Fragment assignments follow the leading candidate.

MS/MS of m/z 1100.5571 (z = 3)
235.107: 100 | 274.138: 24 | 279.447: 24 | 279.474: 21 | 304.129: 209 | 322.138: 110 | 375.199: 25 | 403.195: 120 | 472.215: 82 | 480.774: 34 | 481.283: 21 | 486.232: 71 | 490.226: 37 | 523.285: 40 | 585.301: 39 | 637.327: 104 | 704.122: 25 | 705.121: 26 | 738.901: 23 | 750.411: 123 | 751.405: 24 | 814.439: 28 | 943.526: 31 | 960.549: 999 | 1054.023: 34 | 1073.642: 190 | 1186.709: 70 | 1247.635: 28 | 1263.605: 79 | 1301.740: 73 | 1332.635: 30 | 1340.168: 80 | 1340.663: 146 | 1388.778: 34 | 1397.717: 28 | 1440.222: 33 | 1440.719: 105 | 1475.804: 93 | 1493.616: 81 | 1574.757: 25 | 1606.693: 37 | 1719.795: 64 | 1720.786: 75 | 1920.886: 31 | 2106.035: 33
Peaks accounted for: b2 235.107, internal SVS 274.138, b3-H2O 304.129, b3 322.138, b4-H2O 403.195, y8++ 480.774, b5-H2O 490.226, y4 523.285, y5 637.327, y6 750.411, y8-NH3 943.526, y8 960.549, y9 1073.642, y10 1186.709, y22++ 1247.635, y11 1301.740, y24++ 1340.168, y24++ M+1 1340.663, y12 1388.778, y26++ 1440.222, y26++ M+1 1440.719, y13 1475.804, b15 1574.757, y18 2106.035
Sequence: SFSVSIGQTTSVHENSYSSDIIPILNTFQK
Match probability: 0.99
PTMs: none
Chemical formula: C146H227N37O50
Calculated mass: 3298.6358 Da
Precursor mass error: +4.2 ppm
Explained intensity: 77%
Measured neutral mass: 3298.649 Da
Residues whose order the peaks leave open: S1-F2, S5-I6, G7-Q8, T9-V12, H13-N15, S16-Y17, P23-I24, T27-K30

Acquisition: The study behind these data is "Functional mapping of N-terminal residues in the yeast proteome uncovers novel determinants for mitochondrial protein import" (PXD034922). The sample material stems from Saccharomyces cerevisiae. Experimental condition: strain: BY4741; material: cells; genotype: ARD1-protein A tagged; treatment: bait Ard1p (NatA); extract: IgG affinity purification of translating ribosomes (sel-TRAP). Digestion was done with trypsin. Data were collected with HCD fragmentation on Q Exactive.